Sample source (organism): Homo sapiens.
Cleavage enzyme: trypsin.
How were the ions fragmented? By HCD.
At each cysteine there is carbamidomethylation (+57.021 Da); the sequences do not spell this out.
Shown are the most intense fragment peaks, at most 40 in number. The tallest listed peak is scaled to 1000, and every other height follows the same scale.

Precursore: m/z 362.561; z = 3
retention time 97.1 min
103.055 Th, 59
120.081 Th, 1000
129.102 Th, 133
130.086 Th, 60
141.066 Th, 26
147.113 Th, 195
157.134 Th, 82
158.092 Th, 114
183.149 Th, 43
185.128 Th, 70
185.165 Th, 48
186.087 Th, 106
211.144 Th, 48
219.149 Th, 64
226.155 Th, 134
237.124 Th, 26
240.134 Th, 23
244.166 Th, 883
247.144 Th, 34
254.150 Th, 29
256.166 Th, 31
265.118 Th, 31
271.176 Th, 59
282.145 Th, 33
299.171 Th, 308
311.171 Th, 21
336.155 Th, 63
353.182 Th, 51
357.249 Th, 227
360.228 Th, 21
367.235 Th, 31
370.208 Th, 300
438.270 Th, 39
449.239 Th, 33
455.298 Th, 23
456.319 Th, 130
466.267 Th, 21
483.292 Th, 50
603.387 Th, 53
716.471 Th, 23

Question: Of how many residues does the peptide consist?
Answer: Peptide length = 10 residues.

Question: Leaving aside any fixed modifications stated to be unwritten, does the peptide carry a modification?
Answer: No modification to report.

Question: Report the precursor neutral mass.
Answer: The value is 1084.661 Da, the product of (m/z − 1.00728) and 3.

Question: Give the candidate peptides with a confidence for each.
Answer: NALALFVLPK, near certain, 99%

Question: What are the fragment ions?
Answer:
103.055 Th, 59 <?>
120.081 Th, 1000 <F immonium>
129.102 Th, 133 <y1-18>
130.086 Th, 60 <y1-17>
141.066 Th, 26 <?>
147.113 Th, 195 <y1>
157.134 Th, 82 <internal-AL-28>
158.092 Th, 114 <a2>
183.149 Th, 43 <internal-LP-28>
185.128 Th, 70 <internal-AL>
185.165 Th, 48 <?>
186.087 Th, 106 <b2>
211.144 Th, 48 <internal-LP>
219.149 Th, 64 <internal-FV-28>
226.155 Th, 134 <y2-18>
237.124 Th, 26 <?>
240.134 Th, 23 <?>
244.166 Th, 883 <y2>
247.144 Th, 34 <internal-FV>
254.150 Th, 29 <?>
256.166 Th, 31 <internal-ALA>
265.118 Th, 31 <?>
271.176 Th, 59 <a3>
282.145 Th, 33 <b3-17>
299.171 Th, 308 <b3>
311.171 Th, 21 <?>
336.155 Th, 63 <?>
353.182 Th, 51 <b4-17>
357.249 Th, 227 <y3>
360.228 Th, 21 <internal-LFV>
367.235 Th, 31 <?>
370.208 Th, 300 <b4>
438.270 Th, 39 <?>
449.239 Th, 33 <?>
455.298 Th, 23 <a5>
456.319 Th, 130 <y4>
466.267 Th, 21 <b5-17>
483.292 Th, 50 <b5>
603.387 Th, 53 <y5>
716.471 Th, 23 <y6>